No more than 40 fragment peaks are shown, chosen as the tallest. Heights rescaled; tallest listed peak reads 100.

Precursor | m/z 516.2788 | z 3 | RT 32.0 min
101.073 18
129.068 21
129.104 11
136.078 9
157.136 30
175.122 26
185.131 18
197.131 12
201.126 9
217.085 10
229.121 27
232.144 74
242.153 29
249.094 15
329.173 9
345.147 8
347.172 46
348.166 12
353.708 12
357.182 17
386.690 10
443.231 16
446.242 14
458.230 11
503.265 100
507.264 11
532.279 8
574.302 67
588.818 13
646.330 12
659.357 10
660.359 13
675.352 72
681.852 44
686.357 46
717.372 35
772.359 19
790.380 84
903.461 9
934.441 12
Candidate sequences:
1) LAADIYRPDDNKR | firm
Mods: none
Formula: C66H107N21O22
Mass error: +15.9 ppm
Cleavages seen: 6 of 12
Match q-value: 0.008
Precursor neutral mass: 1545.815 Da
Marked peaks:
136.078 immonium Y
157.136 a2
175.122 y1
185.131 b2
532.279 y8^2
588.818 y9^2
646.330 y10^2
681.852 y11^2
717.372 y12^2
Further peaks fit a co-eluting peptide: GALDTAGVDGR (2+), giving b2 129.068, y2 232.144, b3 242.153, y3 347.172, b4 357.182, y4 446.242, b5 458.230, y5 503.265, y6 574.302, y7 675.352, y8 790.380, y9 903.461

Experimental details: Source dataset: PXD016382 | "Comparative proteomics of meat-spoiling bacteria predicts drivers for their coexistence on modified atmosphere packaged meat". The peptides come from proteins digested with trypsin. Fragment spectra were generated by HCD and measured on Q Exactive HF-X.